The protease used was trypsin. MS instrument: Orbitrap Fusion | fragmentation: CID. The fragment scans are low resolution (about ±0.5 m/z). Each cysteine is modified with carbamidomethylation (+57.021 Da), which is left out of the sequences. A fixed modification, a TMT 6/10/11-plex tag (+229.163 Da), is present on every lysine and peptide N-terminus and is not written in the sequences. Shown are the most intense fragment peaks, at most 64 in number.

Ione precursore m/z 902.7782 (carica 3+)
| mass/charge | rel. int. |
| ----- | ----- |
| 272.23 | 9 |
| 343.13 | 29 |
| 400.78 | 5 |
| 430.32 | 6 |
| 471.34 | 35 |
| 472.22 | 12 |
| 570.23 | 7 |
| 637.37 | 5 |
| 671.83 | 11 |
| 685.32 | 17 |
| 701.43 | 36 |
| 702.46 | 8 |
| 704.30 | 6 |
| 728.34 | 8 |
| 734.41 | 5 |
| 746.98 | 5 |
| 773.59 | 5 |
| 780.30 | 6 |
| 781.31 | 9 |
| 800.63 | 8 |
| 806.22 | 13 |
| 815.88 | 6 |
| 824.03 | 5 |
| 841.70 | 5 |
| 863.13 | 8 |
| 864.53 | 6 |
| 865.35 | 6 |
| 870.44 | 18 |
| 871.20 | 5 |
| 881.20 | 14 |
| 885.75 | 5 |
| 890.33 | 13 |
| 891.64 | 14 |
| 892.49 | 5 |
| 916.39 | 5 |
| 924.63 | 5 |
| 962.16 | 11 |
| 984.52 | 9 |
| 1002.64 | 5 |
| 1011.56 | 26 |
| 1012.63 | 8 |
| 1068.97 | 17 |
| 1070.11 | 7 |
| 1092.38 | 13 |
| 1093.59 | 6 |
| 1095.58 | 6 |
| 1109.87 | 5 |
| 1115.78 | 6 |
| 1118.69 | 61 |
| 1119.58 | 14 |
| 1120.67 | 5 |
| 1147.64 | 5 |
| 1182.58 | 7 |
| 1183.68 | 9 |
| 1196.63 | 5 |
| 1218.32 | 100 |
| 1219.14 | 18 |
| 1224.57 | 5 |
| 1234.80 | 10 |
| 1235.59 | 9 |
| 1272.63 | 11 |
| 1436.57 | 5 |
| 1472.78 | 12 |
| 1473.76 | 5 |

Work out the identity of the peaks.
272.23 is y_2 | 343.13 is y_3 or y_6++ | 430.32 is b_2 | 471.34 is y_4 | 472.22 is y_4 M+1 | 570.23 is y_5 | 685.32 is y_6 | 701.43 is b_5 | 702.46 is b_5 M+1 | 824.03 is b_14++ | 962.16 is b_16++ | 984.52 is a_8 | 1002.64 is b_17-H2O++ | 1011.56 is b_17++ | 1068.97 is b_18++ | 1118.69 is b_19++ | 1147.64 is y_10 | 1182.58 is b_20++ | 1218.32 is b_21++ | 1272.63 is b_10 | 1472.78 is b_12 | 1473.76 is b_12 M+1

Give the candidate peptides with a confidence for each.
AEVTAPDVEMSLSSM(+15.99)EVDVQAPR
Conf.: 0.99